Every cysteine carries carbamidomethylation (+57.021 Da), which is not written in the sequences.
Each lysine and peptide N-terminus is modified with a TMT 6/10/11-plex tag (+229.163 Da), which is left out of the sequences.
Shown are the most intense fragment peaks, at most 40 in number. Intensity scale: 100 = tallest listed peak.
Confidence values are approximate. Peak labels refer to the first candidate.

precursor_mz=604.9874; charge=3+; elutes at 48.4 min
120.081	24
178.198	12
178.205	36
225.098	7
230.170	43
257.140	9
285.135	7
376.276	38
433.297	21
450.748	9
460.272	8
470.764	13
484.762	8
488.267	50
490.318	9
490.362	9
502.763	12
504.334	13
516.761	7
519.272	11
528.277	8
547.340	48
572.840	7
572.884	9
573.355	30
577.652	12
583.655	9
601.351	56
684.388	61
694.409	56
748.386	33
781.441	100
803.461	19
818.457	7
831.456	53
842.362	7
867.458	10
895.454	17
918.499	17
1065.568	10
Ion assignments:
376.276  y(1) +K
490.318  y(2) +N
547.340  y(3) +G
694.409  y(4) +F
781.441  y(5) +S
918.499  y(6) +H
1065.568  y(7) +F
488.267  b(3) +SGN
601.351  b(4) +I
748.386  b(5) +M(ox)
895.454  b(6) +F
516.761  b(7)^2+ +H
450.748  y(6)-18^2+
684.388  b(5)-64
831.456  b(6)-64
460.272  a(3)
573.355  a(4)
867.458  a(6)
583.655  parent-64^3+
225.098  internal HS
257.140  internal FH-28
285.135  internal FH
120.081  immonium F
230.170  tag ion
Putative IDs:
* SGNIM(ox)FHSFGNK	0.99
Modifications: oxidation on M5
Molecular formula: C75[13C]8H127N19[15N]2O22S
Intensity explained: 78%
Backbone bonds with an ion: 9 of 11
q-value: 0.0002
From protein: Acetyl-CoA carboxylase 2 (Acacb, E9Q4Z2)
Residues: 1662-1673
Taxon: Mus musculus
Residues the ladder does not order: S1-N3

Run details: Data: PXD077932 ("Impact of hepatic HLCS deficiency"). Species sampled: Mus musculus. Recorded for this sample: run type: fraction series; material: liver; genotype: Hlcs floxed; time: 24 h fasted; tmt mix: eGFP-injected control and iCre-injected Hlcs liver knockout; fraction: 10. Protein digestion was performed with trypsin. Fragmentation: HCD; instrument: Orbitrap Fusion Lumos.